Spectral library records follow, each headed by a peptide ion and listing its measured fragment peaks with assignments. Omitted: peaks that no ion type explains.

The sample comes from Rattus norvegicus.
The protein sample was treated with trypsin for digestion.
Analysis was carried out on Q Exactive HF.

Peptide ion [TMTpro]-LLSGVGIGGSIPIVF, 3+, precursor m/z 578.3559
#1 120.081:100 [imm. F]
#2 166.086:48 [y1]
#3 265.155:28 [y2]
#4 305.215:18 [whole tag]
#5 310.213:24 [int. PIV]
#6 390.303:8 [a1]
#7 418.299:38 [b1]
#8 475.292:6 [y4]
#9 531.383:31 [b2]
#10 600.406:14 [b3-H2O]
#11 618.415:10 [b3]
#12 675.436:40 [b4]
#13 774.504:18 [b5]
#14 831.525:42 [b6]
Confidence in the match: near certain, 99%

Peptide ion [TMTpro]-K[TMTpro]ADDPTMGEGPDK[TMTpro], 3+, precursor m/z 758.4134
#1 305.214:7 [whole tag]
#2 451.320:22 [y1]
#3 566.346:5 [y2]
#4 663.399:19 [y3]
#5 720.421:31 [y4]
#6 737.516:7 [b1]
#7 808.552:4 [b2]
#8 831.454:2 [y5-H2O]
#9 849.463:5 [y5]
#10 906.484:23 [y6]
#11 923.580:23 [b3]
#12 1037.524:10 [y7]
#13 1038.607:100 [b4]
#14 1135.658:2 [b5]
#15 1138.575:3 [y8]
#16 1208.711:4 [a6]
#17 1217.613:5 [y9-H2O]
#18 1218.696:5 [b6-H2O]
#19 1235.624:39 [y9]
#20 1236.707:15 [b6]
#21 1339.752:4 [a7]
#22 1350.651:6 [y10]
#23 1367.745:8 [b7]
#24 1424.769:7 [b8]
#25 1536.710:3 [y12]
#26 1553.811:15 [b9]
#27 1610.835:8 [b10]
#28 1822.913:5 [b12]
#29 2273.225:39 [precursor]
Confidence in the match: near certain, 99%

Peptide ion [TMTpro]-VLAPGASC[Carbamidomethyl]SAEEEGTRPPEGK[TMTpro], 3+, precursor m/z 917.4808
#1 305.214:3 [whole tag]
#2 376.287:5 [a1]
#3 404.282:14 [b1]
#4 508.341:2 [y2]
#5 517.366:12 [b2]
#6 560.408:1 [a3]
#7 588.403:19 [b3]
#8 734.437:1 [y4]
#9 742.478:1 [b5]
#10 813.517:2 [b6]
#11 831.488:11 [y5]
#12 900.546:1 [b7]
#13 1145.658:5 [y8]
#14 1274.704:3 [y9]
#15 1403.743:4 [y10]
#16 1532.787:2 [y11]
#17 1603.824:1 [y12]
#18 1690.860:2 [y13]
#19 1850.884:2 [y14]
#20 1919.941:4 [b16]
#21 1937.916:4 [y15]
#22 2008.952:1 [y16]
#23 2065.973:3 [y17]
#24 2145.014:4 [y18-H2O]
#25 2163.028:48 [y18]
#26 2216.053:1 [y19-H2O]
#27 2234.064:14 [y19]
#28 2243.090:2 [b19]
#29 2347.148:13 [y20]
#30 2750.422:100 [precursor]
Confidence in the match: near certain, 99%

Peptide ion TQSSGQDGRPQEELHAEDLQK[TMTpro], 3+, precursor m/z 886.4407
#1 110.071:100 [imm. H]
#2 209.103:11 [int. HA]
#3 230.113:45 [b2]
#4 305.214:11 [whole tag]
#5 317.145:9 [b3]
#6 451.320:60 [y1]
#7 453.172:14 [int. HAED]
#8 562.352:19 [y2-NH3]
#9 579.378:49 [y2]
#10 692.462:48 [y3]
#11 704.285:9 [b7]
#12 807.489:45 [y4]
#13 918.521:10 [y5-H2O]
#14 936.531:65 [y5]
#15 1007.568:80 [y6]
#16 1142.511:7 [b11]
#17 1144.627:53 [y7]
#18 1257.710:12 [y8]
#19 1271.561:14 [b12]
#20 1372.609:17 [a13]
#21 1382.588:9 [b13-H2O]
#22 1400.602:81 [b13]
#23 1485.692:44 [a14]
#24 1495.674:8 [b14-H2O]
#25 1513.686:96 [b14]
#26 1622.751:41 [a15]
#27 1632.729:16 [b15-H2O]
#28 1650.743:67 [b15]
#29 1693.790:11 [a16]
#30 1721.779:36 [b16]
#31 1740.904:18 [y12]
#32 1833.806:24 [b17-NH3]
#33 1850.823:32 [b17]
#34 1947.836:14 [b18-H2O]
#35 1954.029:35 [y14]
#36 1965.851:77 [b18]
#37 2078.934:19 [b19]
#38 2206.987:16 [b20]
#39 2254.133:11 [y17]
#40 2341.169:12 [y18]
#41 2410.172:9 [y19-H2O]
#42 2428.199:64 [y19]
#43 2657.303:84 [precursor]
Confidence in the match: near certain, 99%